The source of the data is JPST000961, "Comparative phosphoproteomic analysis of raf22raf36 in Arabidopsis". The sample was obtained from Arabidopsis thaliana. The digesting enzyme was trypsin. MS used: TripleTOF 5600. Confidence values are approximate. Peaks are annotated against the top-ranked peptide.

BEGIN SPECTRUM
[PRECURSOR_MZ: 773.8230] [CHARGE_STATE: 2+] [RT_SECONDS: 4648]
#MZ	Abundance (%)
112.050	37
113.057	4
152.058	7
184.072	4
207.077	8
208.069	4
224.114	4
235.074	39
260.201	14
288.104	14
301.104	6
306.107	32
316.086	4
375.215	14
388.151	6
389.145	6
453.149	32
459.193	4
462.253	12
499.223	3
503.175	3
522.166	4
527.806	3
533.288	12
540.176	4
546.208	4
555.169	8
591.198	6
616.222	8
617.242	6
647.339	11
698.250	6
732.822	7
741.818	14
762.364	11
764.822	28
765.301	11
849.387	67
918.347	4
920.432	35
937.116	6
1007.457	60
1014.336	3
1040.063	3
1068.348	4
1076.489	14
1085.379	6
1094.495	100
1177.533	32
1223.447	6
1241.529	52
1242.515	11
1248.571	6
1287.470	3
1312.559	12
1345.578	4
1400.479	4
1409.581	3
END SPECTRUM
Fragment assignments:
- 1094.495: y11
- 849.387: y8
- 1007.457: y10
- 1241.529: y12
- 235.074: b2
- 920.432: y9
- 453.149: b4
- 306.107: b3
- 1177.533: y12-CH4SO
- 764.822: p-H2O++
- 260.201: y2
- 288.104: b3-H2O
- 741.818: p-CH4SO++
- 1076.489: y11-H2O
- 462.253: y4
- 533.288: y5
- 1312.559: y13
- 762.364: y7
- 647.339: y6
- 765.301: p-NH3++
- 207.077: a2
- 389.145: b4-CH4SO
- 698.250: b7
- 1085.379: b11
- 1223.447: b13-CH4SO
- 1248.571: y13-CH4SO
- 522.166: b5-H2O
- 540.176: b5
- 1068.348: b11-NH3
- 1287.470: b13
- 1014.336: b10
Sequence: M(ox)SAM(ox)SSASDNASDLK, confident
Molecular formula: C58H99N17O28S2 | Share of listed intensity explained: 79% | Backbone bonds with an ion: 11 of 14 | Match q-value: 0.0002 | Precursor neutral mass: 1545.631 Da | Order not shown by the fragments: M1-S2, S12-D13, L14-K15